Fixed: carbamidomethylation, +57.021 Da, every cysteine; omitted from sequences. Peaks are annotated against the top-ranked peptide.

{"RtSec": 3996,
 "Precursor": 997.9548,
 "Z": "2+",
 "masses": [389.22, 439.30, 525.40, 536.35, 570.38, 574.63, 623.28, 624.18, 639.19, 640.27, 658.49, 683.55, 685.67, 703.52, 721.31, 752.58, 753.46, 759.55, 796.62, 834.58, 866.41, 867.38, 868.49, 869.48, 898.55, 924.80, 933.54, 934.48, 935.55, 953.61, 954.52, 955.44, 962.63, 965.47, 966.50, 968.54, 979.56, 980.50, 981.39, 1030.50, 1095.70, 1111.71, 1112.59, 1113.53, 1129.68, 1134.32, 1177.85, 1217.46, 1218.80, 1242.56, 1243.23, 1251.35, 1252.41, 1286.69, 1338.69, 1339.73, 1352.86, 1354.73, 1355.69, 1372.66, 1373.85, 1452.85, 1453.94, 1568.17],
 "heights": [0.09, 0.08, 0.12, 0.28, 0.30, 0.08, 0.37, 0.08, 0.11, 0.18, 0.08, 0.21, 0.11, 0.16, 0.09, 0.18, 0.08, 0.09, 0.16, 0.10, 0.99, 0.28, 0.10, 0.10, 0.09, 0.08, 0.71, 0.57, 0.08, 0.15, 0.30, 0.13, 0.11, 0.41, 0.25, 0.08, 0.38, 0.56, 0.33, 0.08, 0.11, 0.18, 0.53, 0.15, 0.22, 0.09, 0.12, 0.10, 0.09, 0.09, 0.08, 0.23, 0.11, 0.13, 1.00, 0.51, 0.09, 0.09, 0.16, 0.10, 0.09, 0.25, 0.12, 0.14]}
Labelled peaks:
439.30  y3
536.35  y4
623.28  y5
752.58  y6
866.41  y7
965.47  y8
1112.59  y9
1338.69  y11
1452.85  y12
933.54  y16^2
1030.50  b9
1129.68  b10
1372.66  b12
525.40  b5-18
639.19  b6-18
640.27  b6-17
1111.71  b10-18
1354.73  b12-18
1355.69  b12-17
624.18  y5+i
753.46  y6+i
867.38  y7+i
966.50  y8+i
1113.53  y9+i
1339.73  y11+i
1373.85  b12+i
1453.94  y12+i
First choice: EALNDNPEFVNESPYEK - high
Modified residues: none
Formula: C87H127N21O33
Error: +2.3 ppm
Share of listed intensity explained: 56%
Backbone bonds with an ion: 10 of 16
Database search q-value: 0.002
Protein match: Glycine cleavage system H protein (gcvH, A0A7V9Z832)
Protein positions: 81-97
Species: Thermaerobacillus caldiproteolyticus
Termini: one end was not made by the enzyme
Stretches of unproven order: A2-D5, P7-E8, Y15-K17

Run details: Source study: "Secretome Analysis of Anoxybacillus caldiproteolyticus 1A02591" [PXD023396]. The sample originates from Thermaerobacillus caldiproteolyticus. Secreted proteases of a thermophilic deep-sea hydrothermal vent bacterium were surveyed to understand its role in organic nitrogen degradation. The strain was grown in casein medium and the culture supernatant proteome was analysed in a single run. Sample conditions: strain: 1A02591; material: culture supernatant (secretome); medium: casein medium (0.3% casein, 0.2% yeast extract, artificial seawater, pH 7.5); time: 12 h growth at 55°C; extract: TCA/acetone precipitated proteins, trypsin digest; genome: JAEILW000000000. Enzymatic digestion was performed using trypsin. Precursors were fragmented using CID; instrument: LTQ Orbitrap Elite. Fragment masses are of low resolution, good to about 0.5 m/z.